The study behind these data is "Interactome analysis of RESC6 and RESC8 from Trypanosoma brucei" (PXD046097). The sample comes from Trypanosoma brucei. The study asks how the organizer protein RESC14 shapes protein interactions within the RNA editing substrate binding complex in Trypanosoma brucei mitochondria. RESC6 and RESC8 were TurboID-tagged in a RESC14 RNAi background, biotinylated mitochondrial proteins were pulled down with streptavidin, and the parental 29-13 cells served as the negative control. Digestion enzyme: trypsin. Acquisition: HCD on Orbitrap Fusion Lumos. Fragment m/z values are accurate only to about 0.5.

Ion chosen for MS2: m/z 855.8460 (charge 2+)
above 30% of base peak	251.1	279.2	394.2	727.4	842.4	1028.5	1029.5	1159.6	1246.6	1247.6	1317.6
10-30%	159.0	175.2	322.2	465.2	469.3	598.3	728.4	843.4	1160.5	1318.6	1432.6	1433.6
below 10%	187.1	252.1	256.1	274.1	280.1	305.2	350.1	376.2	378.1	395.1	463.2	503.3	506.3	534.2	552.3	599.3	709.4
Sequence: DYDASMWDEEFFR (99%)
Modifications: none; Formula: C77H99N17O26S; Theoretical neutral mass: 1709.6668 Da; Error: +6.2 ppm; Bond coverage: 11 of 12; Source protein: Reiske iron-sulfur protein, mitochondrial (Tb09.211.4700, Q38D40); Location: 102-114; Organism: Trypanosoma brucei; Observed mass: 1709.677 Da
Fragment assignments: 159.0 is Imm-W, 175.2 is y1, 251.1 is a2, 279.2 is b2, 305.2 is y2-17, 322.2 is y2, 376.2 is b3-18, 394.2 is b3, 395.1 is b3 M+1, 465.2 is b4, 469.3 is y3, 534.2 is b5-18, 552.3 is b5, 598.3 is y4, 599.3 is y4 M+1, 709.4 is y5-18, 727.4 is y5, 728.4 is y5 M+1, 842.4 is y6, 843.4 is y6 M+1, 1028.5 is y7, 1029.5 is y7 M+1, 1159.6 is y8, 1160.5 is y8 M+1, 1246.6 is y9, 1247.6 is y9 M+1, 1317.6 is y10, 1318.6 is y10 M+1, 1432.6 is y11, 1433.6 is y11 M+1